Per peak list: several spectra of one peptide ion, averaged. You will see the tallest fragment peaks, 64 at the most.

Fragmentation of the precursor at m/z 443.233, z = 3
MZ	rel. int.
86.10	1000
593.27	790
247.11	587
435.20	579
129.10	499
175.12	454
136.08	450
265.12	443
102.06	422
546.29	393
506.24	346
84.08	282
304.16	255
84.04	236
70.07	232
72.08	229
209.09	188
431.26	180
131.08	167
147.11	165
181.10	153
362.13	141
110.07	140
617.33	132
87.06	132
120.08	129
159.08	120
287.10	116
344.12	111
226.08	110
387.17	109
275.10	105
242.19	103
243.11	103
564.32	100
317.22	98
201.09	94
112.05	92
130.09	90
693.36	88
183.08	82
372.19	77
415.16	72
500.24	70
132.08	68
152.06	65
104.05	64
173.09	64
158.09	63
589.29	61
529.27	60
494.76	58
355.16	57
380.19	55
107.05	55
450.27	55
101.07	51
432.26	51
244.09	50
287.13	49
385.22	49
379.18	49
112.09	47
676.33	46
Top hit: EPIKNEANN(+0.98)GLK (50%); EPIKNEAN(+0.98)NGLK (50%)
Positional isomers that this scan does not fully resolve.
Source protein: Peptidyl-prolyl cis-trans isomerase B (ppiB, P23869) | Taxon: Escherichia coli
Fragment assignments, assuming the first:
70.07  imm. P
84.04  imm. E-H2O
84.08  imm. K-NH3
86.10  imm. L/I
87.06  imm. N
102.06  a1
129.10  y1-H2O
130.09  y1-NH3
147.11  y1
209.09  b2-H2O
242.19  y2-H2O
287.10  int NN(+0.98)G
317.22  y3
372.19  int KNE
450.27  b4-H2O
494.76  y9^2
506.24  b9^2
529.27  y5-NH3
546.29  y5
564.32  b5-H2O
617.33  y6
693.36  b6-H2O

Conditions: The sample analysed here came from Escherichia coli. Peptides were fragmented with HCD.